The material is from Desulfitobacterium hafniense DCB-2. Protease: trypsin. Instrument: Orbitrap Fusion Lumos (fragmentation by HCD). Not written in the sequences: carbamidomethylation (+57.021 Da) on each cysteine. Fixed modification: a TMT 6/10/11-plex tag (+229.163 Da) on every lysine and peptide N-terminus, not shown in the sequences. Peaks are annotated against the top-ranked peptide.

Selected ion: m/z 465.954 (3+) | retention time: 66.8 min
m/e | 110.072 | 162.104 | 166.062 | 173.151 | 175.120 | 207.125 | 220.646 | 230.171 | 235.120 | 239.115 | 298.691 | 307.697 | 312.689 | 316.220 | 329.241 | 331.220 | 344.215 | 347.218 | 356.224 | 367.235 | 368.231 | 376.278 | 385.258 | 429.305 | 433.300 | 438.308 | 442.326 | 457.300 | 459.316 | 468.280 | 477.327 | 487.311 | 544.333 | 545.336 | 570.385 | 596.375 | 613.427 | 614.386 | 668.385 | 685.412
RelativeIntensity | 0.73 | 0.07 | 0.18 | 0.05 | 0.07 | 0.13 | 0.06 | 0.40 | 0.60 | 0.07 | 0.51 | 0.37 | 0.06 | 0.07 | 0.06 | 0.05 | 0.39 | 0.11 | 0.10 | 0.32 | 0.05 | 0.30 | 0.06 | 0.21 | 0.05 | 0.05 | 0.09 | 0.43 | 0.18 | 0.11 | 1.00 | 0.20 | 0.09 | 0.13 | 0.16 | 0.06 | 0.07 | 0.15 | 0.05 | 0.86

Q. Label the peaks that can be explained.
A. 376.278 -> y1 +K; 477.327 -> y2 +T; 614.386 -> y3 +H; 307.697 -> y3(2+); 356.224 -> y4(2+) +P; 344.215 -> b1 +N; 457.300 -> b2 +L; 570.385 -> b3 +I; 685.412 -> b4 +D; 459.316 -> y2-H2O; 596.375 -> y3-H2O; 298.691 -> y3-H2O(2+); 347.218 -> y4-H2O(2+); 668.385 -> b4-NH3; 316.220 -> a1; 429.305 -> a2; 207.125 -> int PH-CO; 235.120 -> int PH; 239.115 -> int HT; 110.072 -> imm H; 230.171 -> tag ion

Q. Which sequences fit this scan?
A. NLIDPHTK
Probability correct: 99%
Alternatives: none in contention

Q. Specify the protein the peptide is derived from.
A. Ribonucleoside-diphosphate reductase (Dhaf_0267, B8G0R6), residues 226 to 233.

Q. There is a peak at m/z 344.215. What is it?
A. The signal at m/z 344.215 corresponds to b1, namely the first residue (N), charge 1+.

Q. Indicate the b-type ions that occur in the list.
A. b1, b2, b3 and b4.

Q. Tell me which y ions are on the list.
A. y1, y2, y3 and y4.